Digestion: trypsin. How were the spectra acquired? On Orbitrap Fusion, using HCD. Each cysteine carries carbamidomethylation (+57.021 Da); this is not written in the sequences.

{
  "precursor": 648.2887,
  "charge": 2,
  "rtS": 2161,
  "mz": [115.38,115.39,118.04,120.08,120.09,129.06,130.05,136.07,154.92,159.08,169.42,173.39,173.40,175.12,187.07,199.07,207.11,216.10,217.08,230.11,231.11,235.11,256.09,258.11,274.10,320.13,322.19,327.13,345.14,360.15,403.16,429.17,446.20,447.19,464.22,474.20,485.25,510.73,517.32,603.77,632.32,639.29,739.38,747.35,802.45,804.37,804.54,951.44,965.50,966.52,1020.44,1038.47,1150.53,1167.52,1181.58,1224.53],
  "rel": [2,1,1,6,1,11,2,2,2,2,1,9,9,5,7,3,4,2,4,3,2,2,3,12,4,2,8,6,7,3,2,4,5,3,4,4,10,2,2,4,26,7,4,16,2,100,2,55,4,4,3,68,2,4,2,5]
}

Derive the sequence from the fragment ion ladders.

A precursor at m/z 648.2887 with charge 2+ means a neutral mass of 1294.563 Da.

Beginning at water plus a proton (19.018), read the y ions from the C-terminus:
y1 175.12: +156.10 = R
y2 322.19: +147.07 = F
y3 485.25: +163.06 = Y
y4 632.32: +147.07 = F
y5 747.35: +115.03 = D
y6 804.37: +57.02 = G
y7 951.44: +147.07 = F
y8 1038.47: +87.03 = S
y9 1167.52: +129.05 = E
y10 1224.53: +57.01 = G
Delta (MH+ - last y): 71.04 = A

b ladder, starting at 1.007 for a proton, read from the N-terminus:
b(n) 129.06: +128.05 = possibly Q, or A + G (order not shown)
b(n) 258.11: +129.05 = E
b(n) 345.14: +87.03 = S

The sequence assigned to this spectrum is AGESFGDFYFR, and its computed mass is 1294.562 Da.

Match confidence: secure, 99%
Explained peaks: y1 +R at 175.12, y2 +F at 322.19, y3 +Y at 485.25, y4 +F at 632.32, y5 +D at 747.35, y6 +G at 804.37, y7 +F at 951.44, y8 +S at 1038.47, y9 +E at 1167.52, y10 +G at 1224.53, b2 +AG at 129.06, b3 +E at 258.11, b4 +S at 345.14, y8-H2O at 1020.44, y8-H2O++ at 510.73, y10-H2O++ at 603.77, b4-H2O at 327.13, b5-H2O at 474.20, a3 at 230.11, precursor-H2O++ at 639.29, internal-GE-CO at 159.08, internal-GE at 187.07, internal-ES-H2O at 199.07, internal-SF-CO at 207.11, internal-ES at 217.08, internal-SF at 235.11, internal-GES-H2O at 256.09, internal-GES at 274.10, internal-FGD at 320.13, F immonium at 120.08, Y immonium at 136.07